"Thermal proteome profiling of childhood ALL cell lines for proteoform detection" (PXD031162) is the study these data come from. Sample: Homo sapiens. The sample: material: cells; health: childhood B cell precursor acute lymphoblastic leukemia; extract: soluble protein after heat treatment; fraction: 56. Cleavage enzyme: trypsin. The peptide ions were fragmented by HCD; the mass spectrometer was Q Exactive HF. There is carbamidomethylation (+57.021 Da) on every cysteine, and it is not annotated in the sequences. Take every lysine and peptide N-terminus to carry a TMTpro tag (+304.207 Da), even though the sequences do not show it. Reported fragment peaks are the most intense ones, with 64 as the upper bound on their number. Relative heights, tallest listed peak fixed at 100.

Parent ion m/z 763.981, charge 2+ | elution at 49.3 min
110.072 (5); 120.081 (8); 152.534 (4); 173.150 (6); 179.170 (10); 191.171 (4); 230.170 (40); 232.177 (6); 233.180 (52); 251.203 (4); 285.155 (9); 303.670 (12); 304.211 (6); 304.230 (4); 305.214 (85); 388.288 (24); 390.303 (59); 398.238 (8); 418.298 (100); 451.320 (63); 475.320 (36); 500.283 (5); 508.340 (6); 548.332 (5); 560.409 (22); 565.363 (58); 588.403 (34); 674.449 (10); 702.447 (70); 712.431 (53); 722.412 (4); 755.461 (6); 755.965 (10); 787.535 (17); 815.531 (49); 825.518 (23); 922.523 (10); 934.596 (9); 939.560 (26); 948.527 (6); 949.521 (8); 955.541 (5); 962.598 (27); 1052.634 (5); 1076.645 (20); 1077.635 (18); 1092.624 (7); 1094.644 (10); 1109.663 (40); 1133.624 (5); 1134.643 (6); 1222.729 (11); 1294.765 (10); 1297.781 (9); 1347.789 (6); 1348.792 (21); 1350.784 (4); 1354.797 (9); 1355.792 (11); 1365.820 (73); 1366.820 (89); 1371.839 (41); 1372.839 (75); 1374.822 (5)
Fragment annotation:
mz,ion
120.08,immonium F
285.16,internal GLN
305.21,intact tag
390.30,a1
398.24,internal GLNL
418.30,b1
451.32,y1
475.32,b2
548.33,y2-NH3
560.41,a3
565.36,y2
588.40,b3
674.45,a4
702.45,b4
712.43,y3
755.46,parent-NH3++
755.97,parent-NH3++ M+1
787.54,a5
815.53,b5
825.52,y4
922.52,y5-NH3
939.56,y5
962.60,b6
1052.63,y6
1076.65,b7
1109.66,y7
Possible sequences: {"IGLNLFNK": "high, 99%"}
Modifications: only the fixed ones; Monoisotopic mass: 1525.9477 Da; Bond coverage: 7 of 7; Neutral mass: 1525.947 Da